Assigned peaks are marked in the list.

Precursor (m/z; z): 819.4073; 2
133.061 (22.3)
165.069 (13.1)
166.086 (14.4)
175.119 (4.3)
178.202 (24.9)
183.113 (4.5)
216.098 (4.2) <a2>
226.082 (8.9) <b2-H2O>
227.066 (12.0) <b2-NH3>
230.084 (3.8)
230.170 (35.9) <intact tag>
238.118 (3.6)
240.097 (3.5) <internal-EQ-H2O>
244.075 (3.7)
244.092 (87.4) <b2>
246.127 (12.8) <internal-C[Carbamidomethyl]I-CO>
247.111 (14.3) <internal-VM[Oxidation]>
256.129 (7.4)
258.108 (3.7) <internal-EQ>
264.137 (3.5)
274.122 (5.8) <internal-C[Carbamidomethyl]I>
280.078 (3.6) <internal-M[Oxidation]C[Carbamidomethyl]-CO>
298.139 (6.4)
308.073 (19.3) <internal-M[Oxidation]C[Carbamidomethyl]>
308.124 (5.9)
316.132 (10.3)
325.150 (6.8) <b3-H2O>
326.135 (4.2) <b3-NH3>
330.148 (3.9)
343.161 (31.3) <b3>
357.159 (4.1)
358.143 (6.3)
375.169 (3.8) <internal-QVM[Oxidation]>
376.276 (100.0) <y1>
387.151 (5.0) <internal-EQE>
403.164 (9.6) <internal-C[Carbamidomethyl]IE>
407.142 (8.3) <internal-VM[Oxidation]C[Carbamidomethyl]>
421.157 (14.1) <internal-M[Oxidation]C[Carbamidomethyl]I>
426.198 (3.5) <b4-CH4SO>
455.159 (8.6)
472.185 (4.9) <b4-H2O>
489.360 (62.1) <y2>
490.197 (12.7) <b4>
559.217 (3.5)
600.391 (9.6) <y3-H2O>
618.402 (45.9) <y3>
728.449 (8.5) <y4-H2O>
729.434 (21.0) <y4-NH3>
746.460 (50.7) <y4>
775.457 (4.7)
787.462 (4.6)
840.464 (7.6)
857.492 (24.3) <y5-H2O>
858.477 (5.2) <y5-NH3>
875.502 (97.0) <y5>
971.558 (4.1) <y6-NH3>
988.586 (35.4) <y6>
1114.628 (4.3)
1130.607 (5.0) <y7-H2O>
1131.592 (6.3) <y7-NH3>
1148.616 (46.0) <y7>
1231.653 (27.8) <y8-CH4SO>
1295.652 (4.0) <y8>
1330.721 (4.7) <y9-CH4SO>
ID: DQVM[Oxidation]C[Carbamidomethyl]IEQEIK[TMT6plex] - 99%
Mods: oxidation on M4, carbamidomethylation on C5 and a TMT 6/10/11-plex tag on K11; Chemical formula: C65[13C]4H117N16[15N]O24S2; Calculated monoisotopic mass: 1636.8003 Da; Precursor mass error: -0.2 ppm; Share of listed intensity explained: 83%; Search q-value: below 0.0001; Source protein: Signal transducer and activator of transcription 1 (Stat1, P42225); Taxon: Mus musculus; Measured neutral mass: 1636.800 Da; Order not shown by the fragments: D1-Q2

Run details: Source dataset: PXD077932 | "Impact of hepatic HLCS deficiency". Sample from Mus musculus. Recorded for this sample: run type: fraction series; material: liver; genotype: Hlcs floxed; time: 24 h fasted; tmt mix: eGFP-injected control and iCre-injected Hlcs liver knockout; fraction: 13. Enzymatic digestion was performed using trypsin. For these measurements the instrument was Orbitrap Fusion Lumos and fragmentation was done by HCD.